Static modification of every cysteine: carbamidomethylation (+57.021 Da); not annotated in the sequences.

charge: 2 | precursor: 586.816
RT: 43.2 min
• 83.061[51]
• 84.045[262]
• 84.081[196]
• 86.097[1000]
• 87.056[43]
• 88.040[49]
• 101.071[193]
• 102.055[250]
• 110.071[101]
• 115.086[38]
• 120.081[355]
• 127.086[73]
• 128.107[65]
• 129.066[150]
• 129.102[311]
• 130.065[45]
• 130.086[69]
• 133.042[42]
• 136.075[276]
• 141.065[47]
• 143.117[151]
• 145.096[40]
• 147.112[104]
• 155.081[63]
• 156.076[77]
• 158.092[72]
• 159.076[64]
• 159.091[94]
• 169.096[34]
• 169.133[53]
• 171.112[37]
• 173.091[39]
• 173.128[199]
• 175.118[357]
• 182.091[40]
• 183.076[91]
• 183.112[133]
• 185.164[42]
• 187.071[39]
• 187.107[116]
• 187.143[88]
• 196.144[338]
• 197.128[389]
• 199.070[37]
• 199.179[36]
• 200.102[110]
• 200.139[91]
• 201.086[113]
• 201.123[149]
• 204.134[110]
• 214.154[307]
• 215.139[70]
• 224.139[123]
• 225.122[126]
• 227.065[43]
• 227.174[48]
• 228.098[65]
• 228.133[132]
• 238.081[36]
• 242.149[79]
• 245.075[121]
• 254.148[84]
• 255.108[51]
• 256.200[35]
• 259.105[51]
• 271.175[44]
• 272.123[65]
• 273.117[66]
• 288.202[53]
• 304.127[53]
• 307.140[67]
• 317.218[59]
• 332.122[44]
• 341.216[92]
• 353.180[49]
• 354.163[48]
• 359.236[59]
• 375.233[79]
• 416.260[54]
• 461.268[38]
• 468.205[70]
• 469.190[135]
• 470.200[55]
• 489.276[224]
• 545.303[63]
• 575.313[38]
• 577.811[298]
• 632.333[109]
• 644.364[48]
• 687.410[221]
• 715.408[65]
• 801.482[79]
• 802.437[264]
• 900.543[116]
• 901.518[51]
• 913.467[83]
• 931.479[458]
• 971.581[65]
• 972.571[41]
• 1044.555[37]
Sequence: QIEDVVNSIR
Assignment confidence: very strong, 99%
Theoretical neutral mass: 1171.6197 Da
Bond coverage: 8 of 9
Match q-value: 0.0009
Protein match: Uncharacterized protein (PHATRDRAFT_48121, B7G621)
Residues: 1520-1529
Observed mass: 1171.617 Da
Labelled peaks: 84.045 is imm E-H2O, 86.097 is imm L/I, 87.056 is imm N, 88.040 is imm D, 101.071 is a_1, 102.055 is imm E, 158.092 is y_1-NH3, 175.118 is y_1, 214.154 is a_2, 224.139 is b_2-H2O, 225.122 is b_2-NH3, 242.149 is b_2, 271.175 is y_2-NH3, 288.202 is y_2, 353.180 is b_3-H2O, 354.163 is b_3-NH3, 375.233 is y_3, 468.205 is b_4-H2O, 469.190 is b_4-NH3, 489.276 is y_4, 577.811 is p-H2O++, 687.410 is y_6, 802.437 is y_7, 913.467 is y_8-H2O, 931.479 is y_8, 1044.555 is y_9

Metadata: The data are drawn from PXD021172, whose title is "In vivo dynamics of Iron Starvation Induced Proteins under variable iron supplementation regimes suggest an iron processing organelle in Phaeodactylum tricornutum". Origin (species): Phaeodactylum tricornutum. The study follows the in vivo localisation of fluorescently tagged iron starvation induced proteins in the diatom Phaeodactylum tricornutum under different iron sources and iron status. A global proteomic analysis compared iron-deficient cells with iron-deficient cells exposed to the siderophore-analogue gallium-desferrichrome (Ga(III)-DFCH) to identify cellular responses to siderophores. Experimental condition: material: cells. The enzyme used for digestion was trypsin. Instrument for these spectra: Q Exactive Plus.